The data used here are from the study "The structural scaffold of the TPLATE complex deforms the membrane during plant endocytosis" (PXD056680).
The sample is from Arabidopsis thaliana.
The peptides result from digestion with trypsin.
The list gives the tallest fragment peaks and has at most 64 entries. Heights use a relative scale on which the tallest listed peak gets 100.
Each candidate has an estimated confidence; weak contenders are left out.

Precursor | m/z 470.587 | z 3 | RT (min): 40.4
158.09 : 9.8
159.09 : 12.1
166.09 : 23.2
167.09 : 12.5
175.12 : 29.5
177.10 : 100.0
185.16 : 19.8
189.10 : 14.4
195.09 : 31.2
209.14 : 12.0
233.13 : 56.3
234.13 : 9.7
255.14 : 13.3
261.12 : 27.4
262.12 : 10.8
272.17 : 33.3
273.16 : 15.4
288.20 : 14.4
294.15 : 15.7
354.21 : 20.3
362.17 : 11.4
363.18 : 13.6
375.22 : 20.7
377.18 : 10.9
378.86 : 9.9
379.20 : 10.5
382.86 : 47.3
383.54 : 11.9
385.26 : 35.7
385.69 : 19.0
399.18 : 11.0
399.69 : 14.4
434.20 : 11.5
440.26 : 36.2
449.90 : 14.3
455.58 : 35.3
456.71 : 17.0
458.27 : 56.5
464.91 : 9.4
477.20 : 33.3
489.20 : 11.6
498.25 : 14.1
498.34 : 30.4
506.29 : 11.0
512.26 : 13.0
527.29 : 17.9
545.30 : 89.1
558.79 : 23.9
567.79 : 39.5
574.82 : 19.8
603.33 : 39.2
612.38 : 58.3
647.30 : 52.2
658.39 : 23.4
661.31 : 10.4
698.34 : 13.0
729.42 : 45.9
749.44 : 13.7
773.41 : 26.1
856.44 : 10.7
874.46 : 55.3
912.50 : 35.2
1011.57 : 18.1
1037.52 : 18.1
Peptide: [+57.0215]-FGHVYHNLLPR, probability 0.85
Mods: carbamidomethylation on the N-terminus | Molecular formula: C66H96N20O15 | Theoretical neutral mass: 1408.7364 Da | Matched intensity: 36% | Bonds covered: 10 of 10 | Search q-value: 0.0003 | Residues whose order the peaks leave open: none
Fragment annotation: y1-NH3 at 158.09, y1 at 175.12, a1 at 177.10, y2-NH3 at 255.14, b2 at 262.12, y2 at 272.17, internal GHV at 294.15, y6(2+) at 375.22, y3 at 385.26, b3 at 399.18, b6(2+) at 399.69, b7(2+) at 456.71, p-NH3(3+) at 464.91, b4 at 498.25, y4 at 498.34, y8(2+) at 506.29, y9(2+) at 574.82, y10(2+) at 603.33, y5 at 612.38, b5 at 661.31, y6 at 749.44, y7 at 912.50, y8 at 1011.57